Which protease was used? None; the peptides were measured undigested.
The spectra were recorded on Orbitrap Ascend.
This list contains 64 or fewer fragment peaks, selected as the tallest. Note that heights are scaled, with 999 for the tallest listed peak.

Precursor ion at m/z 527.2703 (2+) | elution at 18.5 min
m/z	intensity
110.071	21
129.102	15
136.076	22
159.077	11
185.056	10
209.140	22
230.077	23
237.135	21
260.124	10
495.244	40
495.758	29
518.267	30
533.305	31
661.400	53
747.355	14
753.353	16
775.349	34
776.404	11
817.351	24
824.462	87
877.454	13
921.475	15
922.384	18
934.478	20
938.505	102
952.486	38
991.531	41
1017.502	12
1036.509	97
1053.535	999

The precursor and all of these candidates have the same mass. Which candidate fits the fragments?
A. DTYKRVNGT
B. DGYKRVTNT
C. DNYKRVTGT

Answer: C
The counts of b and y ions that match are 3 for A, 2 for B and 8 for C.

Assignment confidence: 99%
Peaks accounted for: 1053.535 [precursor], 938.505 [y8], 824.462 [y7], 661.400 [y6], 533.305 [y5], 518.267 [precursor-H2O++], 230.077 [b2], 136.076 [imm Y], 934.478 [b8], 921.475 [y8-NH3], 877.454 [b7], 159.077 [y2-H2O], 776.404 [b6], 260.124 [y3-H2O]